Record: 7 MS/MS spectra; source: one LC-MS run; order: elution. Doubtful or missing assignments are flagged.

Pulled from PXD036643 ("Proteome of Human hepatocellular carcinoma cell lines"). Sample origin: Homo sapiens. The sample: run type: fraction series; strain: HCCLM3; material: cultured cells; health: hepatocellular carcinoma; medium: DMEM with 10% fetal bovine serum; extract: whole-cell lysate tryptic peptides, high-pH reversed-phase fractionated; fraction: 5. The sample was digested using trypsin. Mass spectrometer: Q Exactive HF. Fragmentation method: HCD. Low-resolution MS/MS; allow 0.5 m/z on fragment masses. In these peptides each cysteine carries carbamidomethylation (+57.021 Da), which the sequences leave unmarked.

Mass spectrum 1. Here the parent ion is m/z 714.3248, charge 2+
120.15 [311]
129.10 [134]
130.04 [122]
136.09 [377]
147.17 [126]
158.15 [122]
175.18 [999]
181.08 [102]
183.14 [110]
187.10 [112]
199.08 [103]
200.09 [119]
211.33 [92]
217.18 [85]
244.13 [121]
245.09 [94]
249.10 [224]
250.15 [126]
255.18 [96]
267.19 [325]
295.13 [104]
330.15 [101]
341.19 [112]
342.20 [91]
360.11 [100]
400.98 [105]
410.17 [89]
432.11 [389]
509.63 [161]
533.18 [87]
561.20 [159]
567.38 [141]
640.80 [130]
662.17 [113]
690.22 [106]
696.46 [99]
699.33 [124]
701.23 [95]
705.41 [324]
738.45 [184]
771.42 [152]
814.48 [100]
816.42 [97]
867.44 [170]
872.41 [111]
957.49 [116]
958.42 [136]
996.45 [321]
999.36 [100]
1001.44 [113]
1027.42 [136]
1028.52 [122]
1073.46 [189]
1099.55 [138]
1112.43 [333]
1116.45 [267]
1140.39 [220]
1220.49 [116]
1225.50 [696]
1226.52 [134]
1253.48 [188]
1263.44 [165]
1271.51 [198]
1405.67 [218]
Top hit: FFDEESYSLLR with a sodium ion in place of a proton (+21.982 Da) (unlocalised)
How sure: probable
Precursor neutral mass: 1426.635 Da
Annotated peaks:
175.18	y1
1225.50	a10
432.11	b3
136.09	imm(Y)
1112.43	a9
267.19	a2
705.41	parent-H2O 2+
996.45	y8
1116.45	y9-NH3
1140.39	b9
1253.48	b10
738.45	y6
867.44	y7
561.20	b4
567.38	y9 2+
1027.42	b8
640.80	y10 2+
158.15	y1-NH3
690.22	b5
295.13	b2
999.36	a8
533.18	a4

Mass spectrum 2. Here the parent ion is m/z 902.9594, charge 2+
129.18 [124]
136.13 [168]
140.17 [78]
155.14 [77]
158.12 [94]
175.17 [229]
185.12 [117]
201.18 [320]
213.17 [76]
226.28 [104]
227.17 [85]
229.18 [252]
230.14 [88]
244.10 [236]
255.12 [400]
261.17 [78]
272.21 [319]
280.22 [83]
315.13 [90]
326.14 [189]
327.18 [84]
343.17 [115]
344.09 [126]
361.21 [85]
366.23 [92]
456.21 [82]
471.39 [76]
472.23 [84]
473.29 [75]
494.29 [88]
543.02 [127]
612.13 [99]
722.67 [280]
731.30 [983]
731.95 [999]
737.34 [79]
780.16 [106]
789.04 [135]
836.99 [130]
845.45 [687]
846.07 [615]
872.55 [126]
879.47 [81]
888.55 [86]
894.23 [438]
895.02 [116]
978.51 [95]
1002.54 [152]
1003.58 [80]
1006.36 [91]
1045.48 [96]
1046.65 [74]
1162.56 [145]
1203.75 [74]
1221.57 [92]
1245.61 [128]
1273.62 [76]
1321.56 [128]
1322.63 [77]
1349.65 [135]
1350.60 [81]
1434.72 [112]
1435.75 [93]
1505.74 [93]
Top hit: unidentified
Precursor neutral mass: 1803.904 Da

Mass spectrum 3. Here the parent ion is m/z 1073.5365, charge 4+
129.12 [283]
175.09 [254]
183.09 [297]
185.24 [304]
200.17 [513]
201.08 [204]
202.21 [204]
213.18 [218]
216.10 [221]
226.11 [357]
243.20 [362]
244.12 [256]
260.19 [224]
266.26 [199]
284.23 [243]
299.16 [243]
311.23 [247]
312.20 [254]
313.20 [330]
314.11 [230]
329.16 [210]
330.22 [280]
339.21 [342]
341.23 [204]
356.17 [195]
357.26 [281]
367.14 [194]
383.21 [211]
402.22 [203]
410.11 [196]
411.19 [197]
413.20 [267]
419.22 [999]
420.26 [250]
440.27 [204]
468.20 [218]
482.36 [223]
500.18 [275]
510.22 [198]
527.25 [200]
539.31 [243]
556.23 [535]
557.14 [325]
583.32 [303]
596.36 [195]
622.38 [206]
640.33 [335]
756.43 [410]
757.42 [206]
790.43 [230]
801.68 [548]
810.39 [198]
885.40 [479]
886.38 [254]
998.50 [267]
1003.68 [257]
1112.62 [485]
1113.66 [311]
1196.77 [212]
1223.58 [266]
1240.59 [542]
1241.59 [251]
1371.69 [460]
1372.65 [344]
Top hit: VAQNSPSVEN[+0.9840]IQTSQAEQAKPLQEDILMQNIETVHPFR
How sure: outside chance
Other possibilities: VAQNSPSVENIQTSQAEQAKPLQEDILMQNIETVHPFR as its M+1 isotope - outside chance; VAQNSPSVENIQTSQ[+0.9840]AEQAKPLQEDILMQNIETVHPFR - outside chance; VAQNSPSVENIQ[+0.9840]TSQAEQAKPLQEDILMQNIETVHPFR - outside chance
Precursor neutral mass: 4290.117 Da
Annotated peaks, taking the likeliest candidate:
419.22	y3
1240.59	y10
556.23	y4
1112.62	y9
885.40	y7
1371.69	y11
756.43	y6
1372.65	y11 13C
1113.66	y9 13C
500.18	b5
413.20	b4
998.50	y8
1223.58	y10-NH3
175.09	y1
886.38	y7 13C
1241.59	y10 13C
420.26	y3 13C
539.31	y4-NH3
299.16	b3
757.42	y6 13C
402.22	y3-NH3

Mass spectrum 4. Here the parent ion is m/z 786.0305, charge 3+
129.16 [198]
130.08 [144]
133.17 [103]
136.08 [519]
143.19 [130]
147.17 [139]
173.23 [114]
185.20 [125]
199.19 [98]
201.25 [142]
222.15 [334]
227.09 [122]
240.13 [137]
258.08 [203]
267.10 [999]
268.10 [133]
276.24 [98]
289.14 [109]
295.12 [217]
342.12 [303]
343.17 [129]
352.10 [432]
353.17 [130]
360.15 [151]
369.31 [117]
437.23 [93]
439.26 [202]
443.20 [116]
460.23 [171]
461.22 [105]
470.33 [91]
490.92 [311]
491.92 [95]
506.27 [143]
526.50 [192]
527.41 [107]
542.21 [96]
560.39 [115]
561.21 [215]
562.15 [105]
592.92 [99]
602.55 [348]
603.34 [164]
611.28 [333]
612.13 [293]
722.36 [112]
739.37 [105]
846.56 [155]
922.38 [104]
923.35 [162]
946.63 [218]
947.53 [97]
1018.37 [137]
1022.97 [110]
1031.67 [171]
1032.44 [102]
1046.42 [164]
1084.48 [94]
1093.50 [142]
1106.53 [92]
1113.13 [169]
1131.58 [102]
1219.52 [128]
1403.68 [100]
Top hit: MYGISLCQAILDETKGDYEK and a sodium ion in place of a proton (+21.982 Da), position not fixed by the fragments
How sure: probable
Precursor neutral mass: 2355.070 Da
Annotated peaks:
267.10	a2
136.08	imm(Y)
352.10	b3
602.55	y15 3+
611.28	y5
946.63	y16 2+
295.12	b2
258.08	y2-H2O
439.26	y3
129.16	y1-H2O
1031.67	y18 2+
1113.13	y19 2+
846.56	y14 2+
147.17	y1
353.17	b3 13C
1219.52	y10
560.39	b10-H2O 2+
722.36	y6-NH3
739.37	y6
1403.68	y12
276.24	y2
437.23	a4
1106.53	y9

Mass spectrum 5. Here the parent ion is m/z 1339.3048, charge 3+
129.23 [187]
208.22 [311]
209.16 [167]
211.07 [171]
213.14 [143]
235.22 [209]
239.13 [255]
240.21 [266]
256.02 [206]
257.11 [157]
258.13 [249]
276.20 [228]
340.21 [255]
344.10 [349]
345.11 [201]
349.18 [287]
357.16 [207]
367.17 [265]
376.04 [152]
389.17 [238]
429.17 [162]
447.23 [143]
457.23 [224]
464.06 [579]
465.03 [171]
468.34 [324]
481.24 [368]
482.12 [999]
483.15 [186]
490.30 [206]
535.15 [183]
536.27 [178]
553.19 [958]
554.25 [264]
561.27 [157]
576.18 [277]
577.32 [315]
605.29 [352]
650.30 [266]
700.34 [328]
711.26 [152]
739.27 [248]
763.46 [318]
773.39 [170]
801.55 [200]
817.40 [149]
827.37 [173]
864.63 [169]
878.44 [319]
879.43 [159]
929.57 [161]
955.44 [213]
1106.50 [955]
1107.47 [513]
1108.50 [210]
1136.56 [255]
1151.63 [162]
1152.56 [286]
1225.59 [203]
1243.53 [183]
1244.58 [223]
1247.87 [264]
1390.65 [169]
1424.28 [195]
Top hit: QPGTDAFQKPVPLEQHPDYAEYIFHPMDLCTLEK as its M+1 isotope
How sure: probable
Mods: only the fixed ones | Bond coverage: 9 of 33 | Precursor neutral mass: 4014.893 Da (M+1 peak)
Annotated peaks:
482.12	b5-NH3
553.19	b6-NH3
1106.50	y9
1107.47	y9 13C
481.24	b5-H2O
700.34	b7-NH3
878.44	y7
763.46	y6
208.22	b2-H2O
1152.56	b11-NH3
650.30	y5
367.17	b4-NH3
554.25	b6-NH3 13C
258.13	y2-H2O
389.17	y3
276.20	y2
955.44	b9-H2O
490.30	y4
1225.59	y10-H2O
483.15	b5-NH3 13C
1243.53	y10
827.37	b8-H2O
1390.65	y11
1151.63	b11-H2O
879.43	y7 13C
817.40	a8

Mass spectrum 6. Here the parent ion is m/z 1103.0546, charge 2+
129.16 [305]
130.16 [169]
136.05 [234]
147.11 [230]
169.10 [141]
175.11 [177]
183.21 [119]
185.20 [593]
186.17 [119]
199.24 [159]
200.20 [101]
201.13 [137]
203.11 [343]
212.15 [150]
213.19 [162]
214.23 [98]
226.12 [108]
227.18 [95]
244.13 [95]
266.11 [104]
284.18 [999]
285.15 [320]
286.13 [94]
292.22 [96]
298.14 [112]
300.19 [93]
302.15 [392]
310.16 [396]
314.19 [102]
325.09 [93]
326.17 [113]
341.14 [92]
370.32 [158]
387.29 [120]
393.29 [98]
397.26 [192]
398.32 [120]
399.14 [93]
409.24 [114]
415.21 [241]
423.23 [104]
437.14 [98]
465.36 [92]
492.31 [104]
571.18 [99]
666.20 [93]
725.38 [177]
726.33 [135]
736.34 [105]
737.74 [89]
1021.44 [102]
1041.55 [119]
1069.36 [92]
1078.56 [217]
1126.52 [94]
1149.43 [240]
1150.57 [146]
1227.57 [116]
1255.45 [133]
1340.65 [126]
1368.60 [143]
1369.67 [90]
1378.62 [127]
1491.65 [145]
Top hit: TTVLLADINDFNTVNEIYK plus a sodium ion in place of a proton (+21.982 Da), site not determined
How sure: probable
Precursor neutral mass: 2204.095 Da
Annotated peaks:
284.18	b3-H2O
185.20	b2-H2O
310.16	y2
302.15	b3
203.11	b2
129.16	y1-H2O
415.21	b4
136.05	imm(Y)
147.11	y1
1078.56	b10
397.26	b4-H2O
175.11	a2
1491.65	y12
1378.62	y11
387.29	a4
423.23	y3
292.22	y2-H2O
666.20	y5

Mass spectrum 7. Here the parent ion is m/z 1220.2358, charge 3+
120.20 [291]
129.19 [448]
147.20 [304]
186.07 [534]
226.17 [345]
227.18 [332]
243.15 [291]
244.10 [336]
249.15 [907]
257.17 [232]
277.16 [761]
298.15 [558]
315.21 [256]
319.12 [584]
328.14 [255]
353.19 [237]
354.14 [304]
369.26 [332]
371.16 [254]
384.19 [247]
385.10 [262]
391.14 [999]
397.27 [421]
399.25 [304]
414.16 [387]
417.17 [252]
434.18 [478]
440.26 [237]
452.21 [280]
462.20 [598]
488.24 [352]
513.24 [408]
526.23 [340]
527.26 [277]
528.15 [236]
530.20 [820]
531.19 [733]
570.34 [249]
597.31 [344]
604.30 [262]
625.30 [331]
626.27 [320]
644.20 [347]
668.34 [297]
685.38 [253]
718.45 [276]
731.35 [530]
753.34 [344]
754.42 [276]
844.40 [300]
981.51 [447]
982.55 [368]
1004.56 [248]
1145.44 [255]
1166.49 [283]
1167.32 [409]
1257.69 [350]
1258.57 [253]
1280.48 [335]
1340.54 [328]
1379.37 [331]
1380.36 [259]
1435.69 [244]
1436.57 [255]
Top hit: FENAAAGNKPEAVEVTFADFDGVLYHISNPNGDK plus a sodium ion in place of a proton (+21.982 Da), site not determined
How sure: uncertain
Precursor neutral mass: 3657.686 Da
Annotated peaks:
391.14	b3
249.15	a2
530.20	y5
277.16	b2
462.20	b4
319.12	y3
731.35	y7
129.19	y1-H2O
981.51	y9
1257.69	y11
644.20	y6
147.20	y1
844.40	y8
452.21	b9 2+
604.30	b6
1258.57	y11 13C